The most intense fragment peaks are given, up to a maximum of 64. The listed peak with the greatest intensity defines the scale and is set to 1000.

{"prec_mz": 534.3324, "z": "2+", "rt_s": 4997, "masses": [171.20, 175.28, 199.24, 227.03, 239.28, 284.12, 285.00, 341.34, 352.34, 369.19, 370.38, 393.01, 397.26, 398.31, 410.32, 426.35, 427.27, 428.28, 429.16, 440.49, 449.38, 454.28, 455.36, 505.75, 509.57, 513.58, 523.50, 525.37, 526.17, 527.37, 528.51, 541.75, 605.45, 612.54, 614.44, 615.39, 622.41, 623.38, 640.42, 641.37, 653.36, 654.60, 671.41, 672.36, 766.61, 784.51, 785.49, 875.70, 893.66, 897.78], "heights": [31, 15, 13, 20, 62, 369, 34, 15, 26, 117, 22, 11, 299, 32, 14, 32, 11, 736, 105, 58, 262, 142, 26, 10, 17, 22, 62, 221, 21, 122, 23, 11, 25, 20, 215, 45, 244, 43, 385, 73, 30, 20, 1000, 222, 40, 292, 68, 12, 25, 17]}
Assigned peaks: b2 (171.20); b3 (284.12); b4 (397.26); b4 iso1 (398.31); a5 (426.35); y4 (428.28); y4 iso1 (429.16); y9(2+) (449.38); b5 (454.28); b5 iso1 (455.36); precursor-H2O(2+) (525.37); y5 (527.37); y5 iso1 (528.51); y6 (614.44); y6 iso1 (615.39); b7-H2O (622.41); b7-H2O iso1 (623.38); b7 (640.42); b7 iso1 (641.37); y7-H2O (653.36); y7 (671.41); y7 iso1 (672.36); y8 (784.51); y8 iso1 (785.49); b10 (893.66)
Proposed peptide: GILLGSVPGVR, probability 99%
Elemental formula: C48H86N14O13
Calculated mass: 1066.6499 Da
Cleavages seen: 7 of 10
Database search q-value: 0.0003
Source protein: Alanine dehydrogenase (HNR31_000555, A0A7W0BXA1)
Residues: 156-166
Species: Thermaerobacillus caldiproteolyticus
Residues whose order the peaks leave open: G1-I2, P8-V10

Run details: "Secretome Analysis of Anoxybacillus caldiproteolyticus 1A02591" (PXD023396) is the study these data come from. Organism: Thermaerobacillus caldiproteolyticus. Sample conditions: strain: 1A02591; material: culture supernatant (secretome); medium: casein medium (0.3% casein, 0.2% yeast extract, artificial seawater, pH 7.5); time: 12 h growth at 55°C; extract: TCA/acetone precipitated proteins, trypsin digest; genome: JAEILW000000000. The proteins were cleaved with trypsin. Measured on LTQ Orbitrap Elite (CID). Fragments were measured at unit resolution, so match them within 0.5 m/z.